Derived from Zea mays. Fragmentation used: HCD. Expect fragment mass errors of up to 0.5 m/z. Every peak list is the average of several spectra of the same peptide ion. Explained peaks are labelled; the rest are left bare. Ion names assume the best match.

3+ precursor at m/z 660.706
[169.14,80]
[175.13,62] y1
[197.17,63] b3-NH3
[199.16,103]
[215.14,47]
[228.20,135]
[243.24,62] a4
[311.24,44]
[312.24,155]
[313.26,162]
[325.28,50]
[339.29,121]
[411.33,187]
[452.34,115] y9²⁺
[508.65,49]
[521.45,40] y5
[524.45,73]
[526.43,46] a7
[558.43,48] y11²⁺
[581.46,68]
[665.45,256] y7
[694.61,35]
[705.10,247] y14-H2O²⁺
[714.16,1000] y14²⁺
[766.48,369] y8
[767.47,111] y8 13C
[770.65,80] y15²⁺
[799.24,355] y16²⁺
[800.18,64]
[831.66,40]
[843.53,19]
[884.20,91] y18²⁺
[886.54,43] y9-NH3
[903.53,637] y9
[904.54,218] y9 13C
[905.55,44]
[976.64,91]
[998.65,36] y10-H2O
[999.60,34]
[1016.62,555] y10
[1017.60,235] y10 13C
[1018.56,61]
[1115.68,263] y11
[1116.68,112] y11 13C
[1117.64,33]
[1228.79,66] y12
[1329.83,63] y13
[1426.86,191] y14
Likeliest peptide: AAAGLGLPTLVLHTGSAAGFR
Estimated confidence: 99%
Calculated mass: 1979.0952 Da; Backbone bonds with an ion: 13 of 20